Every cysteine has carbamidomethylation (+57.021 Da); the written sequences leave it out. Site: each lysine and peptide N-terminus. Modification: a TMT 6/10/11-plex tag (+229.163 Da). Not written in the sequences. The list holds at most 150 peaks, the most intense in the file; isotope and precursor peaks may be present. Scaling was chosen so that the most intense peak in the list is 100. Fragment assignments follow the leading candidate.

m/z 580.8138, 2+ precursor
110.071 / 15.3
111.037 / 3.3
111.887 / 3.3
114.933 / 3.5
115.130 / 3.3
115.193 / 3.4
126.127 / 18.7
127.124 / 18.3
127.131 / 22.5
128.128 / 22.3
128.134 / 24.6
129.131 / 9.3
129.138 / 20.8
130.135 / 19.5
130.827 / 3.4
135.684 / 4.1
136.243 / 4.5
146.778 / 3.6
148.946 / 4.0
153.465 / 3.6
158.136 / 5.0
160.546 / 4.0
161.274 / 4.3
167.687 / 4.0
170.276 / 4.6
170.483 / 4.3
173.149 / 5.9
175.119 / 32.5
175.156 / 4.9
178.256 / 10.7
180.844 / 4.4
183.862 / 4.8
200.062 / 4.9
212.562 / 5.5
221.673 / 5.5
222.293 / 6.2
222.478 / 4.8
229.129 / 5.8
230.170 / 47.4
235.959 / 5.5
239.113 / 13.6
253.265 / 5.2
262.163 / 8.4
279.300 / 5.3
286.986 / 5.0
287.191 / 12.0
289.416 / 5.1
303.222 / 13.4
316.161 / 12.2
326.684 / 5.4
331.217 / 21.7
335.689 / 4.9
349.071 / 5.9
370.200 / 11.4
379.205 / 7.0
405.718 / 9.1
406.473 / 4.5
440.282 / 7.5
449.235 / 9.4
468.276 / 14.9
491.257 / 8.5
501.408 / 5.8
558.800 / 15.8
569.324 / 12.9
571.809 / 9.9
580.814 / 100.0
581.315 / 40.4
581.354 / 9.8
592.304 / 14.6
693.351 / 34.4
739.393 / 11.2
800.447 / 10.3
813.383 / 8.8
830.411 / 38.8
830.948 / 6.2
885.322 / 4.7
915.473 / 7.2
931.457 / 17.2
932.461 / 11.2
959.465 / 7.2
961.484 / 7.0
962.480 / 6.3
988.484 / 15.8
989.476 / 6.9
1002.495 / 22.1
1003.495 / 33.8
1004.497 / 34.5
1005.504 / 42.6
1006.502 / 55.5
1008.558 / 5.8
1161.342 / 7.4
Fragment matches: 175.119 = y_1 | 491.257 = y_5 | 592.304 = y_6 | 693.351 = y_7 | 830.411 = y_8 | 331.217 = b_1 | 468.276 = b_2 | 569.324 = b_3 | 335.689 = b_4++ | 379.205 = b_5++ | 915.473 = b_7 | 229.129 = y_2-NH3 | 316.161 = y_3-NH3 | 813.383 = y_8-NH3 | 326.684 = b_4-H2O++ | 739.393 = b_5-H2O | 370.200 = b_5-H2O++ | 405.718 = b_6-H2O++ | 449.235 = b_7-H2O++ | 303.222 = a_1 | 440.282 = a_2 | 571.809 = p-H2O++ | 580.814 = p++ | 110.071 = H immonium | 230.170 = whole tag | 126.127 = tag reporter | 127.124 = tag reporter | 127.131 = tag reporter | 128.128 = tag reporter | 128.134 = tag reporter | 129.131 = tag reporter | 129.138 = tag reporter | 130.135 = tag reporter | 581.315 = p++ M+1
Matches:
1. THTTSASAR	99%
Theoretical neutral mass: 1159.6148 Da
Bond coverage: 7 of 8
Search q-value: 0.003
From protein: Phenylalanine--tRNA ligase alpha subunit (FARSA, Q9Y285)
Residues: 326-334
Precursor neutral mass: 1159.613 Da
Order taken from the database: A6-S7

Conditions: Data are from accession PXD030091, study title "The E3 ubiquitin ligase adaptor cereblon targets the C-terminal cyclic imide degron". The study's record names Homo sapiens and Bos taurus. The sample: strain: MM.1S; material: cells. The protease used was trypsin. Which instrument and fragmentation? Orbitrap Fusion Lumos and HCD.